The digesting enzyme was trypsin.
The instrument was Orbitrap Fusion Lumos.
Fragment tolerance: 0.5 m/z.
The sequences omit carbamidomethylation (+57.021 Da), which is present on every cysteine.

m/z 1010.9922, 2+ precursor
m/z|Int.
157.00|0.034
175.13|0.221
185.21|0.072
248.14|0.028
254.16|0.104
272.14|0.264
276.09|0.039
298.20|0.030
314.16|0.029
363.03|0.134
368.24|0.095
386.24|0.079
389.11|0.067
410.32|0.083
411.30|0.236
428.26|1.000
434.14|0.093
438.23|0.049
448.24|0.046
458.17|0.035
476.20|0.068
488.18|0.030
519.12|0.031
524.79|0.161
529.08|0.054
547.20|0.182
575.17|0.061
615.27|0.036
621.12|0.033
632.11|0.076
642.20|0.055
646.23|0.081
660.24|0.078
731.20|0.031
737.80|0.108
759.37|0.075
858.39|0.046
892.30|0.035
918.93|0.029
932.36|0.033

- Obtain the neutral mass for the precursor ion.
  2019.970 Da, obtained as 2 × (m/z − 1.00728).

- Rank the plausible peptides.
  LASCDIVVDVGGEYDPRR [firm]

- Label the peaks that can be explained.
  175.13 y1; 185.21 b2; 254.16 b3-H2O; 272.14 b3; 314.16 y2-NH3; 410.32 y3-H2O; 411.30 y3-NH3; 428.26 y3; 519.12 a5; 524.79 y9++; 547.20 b5; 642.20 b6-H2O; 660.24 b6; 737.80 y13++; 759.37 b7; 858.39 b8; 892.30 y7; 918.93 y16++; 932.36 y8-NH3

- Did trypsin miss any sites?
  1, after R17.